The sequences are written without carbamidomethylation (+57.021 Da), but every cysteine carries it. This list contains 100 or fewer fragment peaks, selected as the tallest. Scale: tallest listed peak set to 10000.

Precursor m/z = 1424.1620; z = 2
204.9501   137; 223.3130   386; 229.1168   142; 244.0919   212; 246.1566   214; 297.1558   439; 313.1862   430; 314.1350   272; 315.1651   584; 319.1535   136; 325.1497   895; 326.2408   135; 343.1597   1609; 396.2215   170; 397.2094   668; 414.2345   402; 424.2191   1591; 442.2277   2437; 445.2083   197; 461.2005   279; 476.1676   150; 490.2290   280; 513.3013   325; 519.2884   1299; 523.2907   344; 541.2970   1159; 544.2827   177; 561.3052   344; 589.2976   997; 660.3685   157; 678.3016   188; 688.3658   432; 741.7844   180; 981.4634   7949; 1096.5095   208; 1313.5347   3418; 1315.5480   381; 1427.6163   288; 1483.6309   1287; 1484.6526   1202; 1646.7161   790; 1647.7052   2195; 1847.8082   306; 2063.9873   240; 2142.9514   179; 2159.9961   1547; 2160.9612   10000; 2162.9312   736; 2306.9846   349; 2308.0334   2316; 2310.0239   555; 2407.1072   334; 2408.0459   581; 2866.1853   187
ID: EGGVVVFPTDTVYGIGCDPYSDSSVAR
Estimated confidence: probable
Mods: only the fixed ones; Molecular formula: C124H187N31O44S; Precursor mass error: +0.9 ppm; Explained intensity: 51%; Bonds covered: 12 of 26; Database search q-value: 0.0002; Organism: Nitrososphaera viennensis
Peak assignments: b3 (244.0919), y2 (246.1566), internal GGVV (313.1862), internal PTD (314.1350), a4 (315.1651), b4-H2O (325.1497), b4 (343.1597), a5 (414.2345), b5-H2O (424.2191), b5 (442.2277), internal FPTD (461.2005), a6 (513.3013), y5 (519.2884), b6-H2O (523.2907), b6 (541.2970), a7 (660.3685), b7 (688.3658), y9 (981.4634), y10 (1096.5095), y12 (1313.5347), y14 (1483.6309), y15 (1646.7161), y20-NH3 (2142.9514), y21 (2306.9846)

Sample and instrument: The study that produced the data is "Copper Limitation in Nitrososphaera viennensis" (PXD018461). Biological source: Nitrososphaera viennensis EN76. Recorded for this sample: strain: EN76; material: cells; treatment: copper limitation (TETA chelator); time: 13 days; extract: TRIzol protein extract. The digestion used trypsin. What were the spectra measured on? Q Exactive Plus. Fragments with a clear isotope pattern were recalculated as singly charged ions.